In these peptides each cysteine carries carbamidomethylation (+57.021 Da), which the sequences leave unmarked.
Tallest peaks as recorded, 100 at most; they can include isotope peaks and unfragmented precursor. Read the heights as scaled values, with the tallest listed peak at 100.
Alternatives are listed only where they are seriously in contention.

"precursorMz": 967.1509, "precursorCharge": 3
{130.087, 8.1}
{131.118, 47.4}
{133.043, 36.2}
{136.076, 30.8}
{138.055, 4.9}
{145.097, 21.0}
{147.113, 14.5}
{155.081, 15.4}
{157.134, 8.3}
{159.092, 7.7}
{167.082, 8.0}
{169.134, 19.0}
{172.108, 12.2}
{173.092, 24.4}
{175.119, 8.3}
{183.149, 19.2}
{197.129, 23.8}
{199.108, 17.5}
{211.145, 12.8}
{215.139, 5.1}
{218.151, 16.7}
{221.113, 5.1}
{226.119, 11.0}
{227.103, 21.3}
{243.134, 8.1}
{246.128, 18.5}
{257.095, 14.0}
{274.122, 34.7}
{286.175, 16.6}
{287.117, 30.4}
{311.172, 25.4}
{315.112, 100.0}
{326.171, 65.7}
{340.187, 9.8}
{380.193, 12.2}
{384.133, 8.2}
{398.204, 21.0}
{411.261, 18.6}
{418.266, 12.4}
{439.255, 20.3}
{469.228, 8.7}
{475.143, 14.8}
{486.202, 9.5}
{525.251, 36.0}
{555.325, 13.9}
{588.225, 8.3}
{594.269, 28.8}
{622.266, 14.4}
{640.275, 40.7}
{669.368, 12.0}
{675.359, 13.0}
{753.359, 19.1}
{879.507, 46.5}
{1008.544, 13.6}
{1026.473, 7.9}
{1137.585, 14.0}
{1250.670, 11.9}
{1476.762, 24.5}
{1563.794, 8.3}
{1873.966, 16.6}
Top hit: ICPGCPIDIPVNSPELEEPLNHSIAK - very strong, 99%
PTMs: only the fixed ones
Formula: C126H203N33O41S2
Calculated mass: 2898.4256 Da
Cleavages seen: 14 of 25
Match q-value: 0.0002
Measured neutral mass: 2898.431 Da
Order taken from the database: I1-C2, P3-C5, P6-I9, P10-N12, P14-E15, P19-L20, S23-I24
Peak annotations: {"147.113": "y_1 +K", "218.151": "y_2 +A", "418.266": "y_4 +SI", "555.325": "y_5 +H", "669.368": "y_6 +N", "879.507": "y_8 +PL", "1008.544": "y_9 +E", "1137.585": "y_10 +E", "1250.670": "y_11 +L", "1476.762": "y_13 +PE", "1563.794": "y_14 +S", "1873.966": "y_17 +PVN", "274.122": "b_2 +IC", "588.225": "b_5 +PGC", "1026.473": "b_9", "130.087": "y_1-NH3", "246.128": "a_2", "311.172": "int(PVN)", "315.112": "int(CPG)", "326.171": "int(PID)", "340.187": "int(PEL)", "398.204": "int(PVNS)", "439.255": "int(PIDI)", "469.228": "int(PELE)", "475.143": "int(CPGC)", "486.202": "int(CPID)", "525.251": "int(PGCPI)", "640.275": "int(PGCPID)", "133.043": "immonium C(cam)"}

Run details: In terms of species, the sample is from Equus caballus. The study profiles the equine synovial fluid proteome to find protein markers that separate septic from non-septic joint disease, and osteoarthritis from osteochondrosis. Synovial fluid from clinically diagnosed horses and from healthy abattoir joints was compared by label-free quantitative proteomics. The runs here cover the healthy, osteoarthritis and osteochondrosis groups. Digestion enzyme: trypsin. Instrument of acquisition: Q Exactive.